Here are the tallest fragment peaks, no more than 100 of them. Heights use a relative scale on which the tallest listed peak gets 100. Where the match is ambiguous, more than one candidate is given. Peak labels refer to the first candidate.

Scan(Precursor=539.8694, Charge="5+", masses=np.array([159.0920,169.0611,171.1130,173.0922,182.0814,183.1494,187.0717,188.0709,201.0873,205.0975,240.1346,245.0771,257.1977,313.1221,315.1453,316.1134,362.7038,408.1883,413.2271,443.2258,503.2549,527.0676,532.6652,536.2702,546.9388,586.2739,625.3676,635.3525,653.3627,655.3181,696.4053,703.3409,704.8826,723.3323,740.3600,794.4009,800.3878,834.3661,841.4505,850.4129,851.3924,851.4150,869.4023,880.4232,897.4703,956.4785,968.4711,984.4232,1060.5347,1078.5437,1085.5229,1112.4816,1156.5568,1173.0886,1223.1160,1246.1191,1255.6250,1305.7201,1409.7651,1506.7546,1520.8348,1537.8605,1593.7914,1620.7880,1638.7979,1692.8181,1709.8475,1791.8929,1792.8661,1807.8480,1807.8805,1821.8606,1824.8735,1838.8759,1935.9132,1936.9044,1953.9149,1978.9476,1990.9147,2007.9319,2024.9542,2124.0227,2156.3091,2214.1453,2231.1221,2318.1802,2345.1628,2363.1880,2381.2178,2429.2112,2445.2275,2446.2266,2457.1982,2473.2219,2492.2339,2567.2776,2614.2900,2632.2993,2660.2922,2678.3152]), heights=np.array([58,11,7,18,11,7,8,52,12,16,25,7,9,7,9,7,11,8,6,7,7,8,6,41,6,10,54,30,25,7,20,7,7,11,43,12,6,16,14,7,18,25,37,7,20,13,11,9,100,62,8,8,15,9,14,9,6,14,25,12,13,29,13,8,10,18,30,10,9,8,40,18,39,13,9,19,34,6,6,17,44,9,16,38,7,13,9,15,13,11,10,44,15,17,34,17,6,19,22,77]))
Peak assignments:
- y1 +W, 205.0975
- y5, 740.3600
- y6 +E, 869.4023
- y7 +D, 984.4232
- y8 +Q, 1112.4816
- y12, 1638.7979
- y12(3+), 546.9388
- y13 +A, 1709.8475
- y14 +D, 1824.8735
- y15 +E, 1953.9149
- y16 +A, 2024.9542
- y17 +V, 2124.0227
- b2 +EG, 187.0717
- b3 +E, 316.1134
- b20, 2363.1880
- b21(2+) +Q, 1246.1191
- y2-18, 315.1453
- y4-17, 586.2739
- y5-17, 723.3323
- y6-18, 851.3924
- y12-18, 1620.7880
- y13-17, 1692.8181
- y14-17, 1807.8480
- y15-18, 1935.9132
- y15-17, 1936.9044
- y16-17, 2007.9319
- y20-17, 2492.2339
- b2-18, 169.0611
- b6-18, 653.3627
- b7-18(2+), 362.7038
- b9-18, 968.4711
- b19-18, 2231.1221
- b20-18, 2345.1628
- b20-18(2+), 1173.0886
- b21-18, 2473.2219
- precursor-18(5+), 536.2702
- immonium W, 159.0920
Best candidate: EGEKKVAEDAERKLQDEHRNQW - 99%
Share of listed intensity explained: 37%; Protein match: Glucosidase 2 subunit beta (CELE_ZK1307.8, G5EC87); Position in protein: 186-207; Taxon: Caenorhabditis elegans

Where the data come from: Organism: Caenorhabditis elegans. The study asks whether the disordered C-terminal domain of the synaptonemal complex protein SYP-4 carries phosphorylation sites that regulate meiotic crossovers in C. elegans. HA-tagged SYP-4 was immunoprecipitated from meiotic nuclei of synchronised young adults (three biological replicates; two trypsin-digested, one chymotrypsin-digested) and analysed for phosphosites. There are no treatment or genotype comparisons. Recorded for this sample: strain: syp-4::ha(ie29); gfp::cosa-1(meIs8); genotype: HA-tagged SYP-4, GFP-tagged COSA-1; material: meiotic nuclei from germline; time: young adult (48 hours after L1); medium: peptone-enriched nematode growth medium with E. coli OP50; treatment: bait: anti-HA antibody (SYP-4::HA); extract: anti-HA immunoprecipitation, in-gel digestion. The digest was prepared with chymotrypsin.